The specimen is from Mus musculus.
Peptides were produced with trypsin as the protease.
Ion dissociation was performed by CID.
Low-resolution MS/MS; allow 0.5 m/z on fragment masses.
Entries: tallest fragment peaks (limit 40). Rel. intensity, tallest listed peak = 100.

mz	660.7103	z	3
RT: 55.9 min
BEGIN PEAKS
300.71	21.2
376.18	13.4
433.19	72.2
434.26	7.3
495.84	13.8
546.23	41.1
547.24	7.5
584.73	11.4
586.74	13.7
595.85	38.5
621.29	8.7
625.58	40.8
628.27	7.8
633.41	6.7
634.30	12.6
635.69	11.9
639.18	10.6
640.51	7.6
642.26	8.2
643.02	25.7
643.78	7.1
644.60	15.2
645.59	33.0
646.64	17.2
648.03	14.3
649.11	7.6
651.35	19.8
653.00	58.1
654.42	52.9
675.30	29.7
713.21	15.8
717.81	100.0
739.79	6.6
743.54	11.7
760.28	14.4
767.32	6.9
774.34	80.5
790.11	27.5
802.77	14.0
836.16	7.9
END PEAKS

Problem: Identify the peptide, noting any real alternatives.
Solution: [TMT6plex]-RVDYAGVTVDELGK[TMT6plex] (confidence 0.99)

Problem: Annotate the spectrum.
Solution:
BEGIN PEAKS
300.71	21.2 b3++
376.18	13.4 y1
433.19	72.2 y2
434.26	7.3 y2 iso1
495.84	13.8 y7++ or b7++
546.23	41.1 y3
547.24	7.5 y3 iso1
584.73	11.4 unassigned
586.74	13.7 b9-H2O++
595.85	38.5 b9++
621.29	8.7 unassigned
625.58	40.8 unassigned
628.27	7.8 unassigned
633.41	6.7 unassigned
634.30	12.6 unassigned
635.69	11.9 unassigned
639.18	10.6 unassigned
640.51	7.6 unassigned
642.26	8.2 unassigned
643.02	25.7 unassigned
643.78	7.1 unassigned
644.60	15.2 unassigned
645.59	33.0 unassigned
646.64	17.2 unassigned
648.03	14.3 unassigned
649.11	7.6 unassigned
651.35	19.8 unassigned
653.00	58.1 b10++
654.42	52.9 unassigned
675.30	29.7 y4
713.21	15.8 unassigned
717.81	100.0 b11++
739.79	6.6 unassigned
743.54	11.7 unassigned
760.28	14.4 unassigned
767.32	6.9 unassigned
774.34	80.5 b12++
790.11	27.5 unassigned
802.77	14.0 b13++
836.16	7.9 unassigned
END PEAKS

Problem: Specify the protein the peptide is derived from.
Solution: Phosphatidylethanolamine-binding protein 1 (Pebp1, P70296), residues 26 to 39.

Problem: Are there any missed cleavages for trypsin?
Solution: No cut occurred after R1, so the count is 1.